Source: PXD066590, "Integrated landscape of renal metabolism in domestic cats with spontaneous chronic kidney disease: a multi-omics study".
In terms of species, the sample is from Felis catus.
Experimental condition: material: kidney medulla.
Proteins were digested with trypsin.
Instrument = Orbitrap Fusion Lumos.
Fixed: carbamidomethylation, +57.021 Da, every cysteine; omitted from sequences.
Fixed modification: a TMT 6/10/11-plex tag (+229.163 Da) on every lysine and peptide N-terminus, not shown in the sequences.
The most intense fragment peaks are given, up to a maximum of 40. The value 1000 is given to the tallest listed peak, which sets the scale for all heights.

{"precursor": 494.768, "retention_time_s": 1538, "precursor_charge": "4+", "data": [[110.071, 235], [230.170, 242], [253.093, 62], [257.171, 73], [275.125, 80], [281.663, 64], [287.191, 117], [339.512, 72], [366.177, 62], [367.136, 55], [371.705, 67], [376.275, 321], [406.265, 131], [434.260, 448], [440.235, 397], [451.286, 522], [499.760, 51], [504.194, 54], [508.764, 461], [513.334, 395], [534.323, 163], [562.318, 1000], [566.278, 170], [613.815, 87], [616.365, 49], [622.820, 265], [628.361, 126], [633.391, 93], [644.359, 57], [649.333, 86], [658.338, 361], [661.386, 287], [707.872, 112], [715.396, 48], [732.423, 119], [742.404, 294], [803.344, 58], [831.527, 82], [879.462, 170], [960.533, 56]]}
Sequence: GFQVALDHHNDHK
P(correct): 99%
Modifications: only the fixed ones
Formula: C82[13C]8H136N24[15N]2O24
Calculated mass: 1975.0430 Da
Bond coverage: 12 of 12
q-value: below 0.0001
Source protein: Iron-responsive element-binding protein 1 (ACO1, A0ABI7X6T6)
Location: 401-413
Protein's organism: Felis catus
Order not fixed by the main ion series: none
Fragment matches:
110.07,imm H
230.17,intact tag
253.09,int DH
257.17,y2^2+
275.13,int HH
287.19,b1
339.51,y6^3+
366.18,int LDH
367.14,int HND
371.71,y4^2+
376.28,y1
406.27,a2
434.26,b2
440.24,y5^2+
499.76,y6-H2O^2+
504.19,int DHHN
508.76,y6^2+
513.33,y2
534.32,a3
562.32,b3
566.28,y7^2+
613.82,y8-H2O^2+
622.82,y8^2+
628.36,y3
633.39,a4
644.36,b4-NH3
649.33,y9-H2O^2+
658.34,y9^2+
661.39,b4
707.87,y10^2+
715.40,b5-NH3
732.42,b5
742.40,y4
879.46,y5
960.53,b7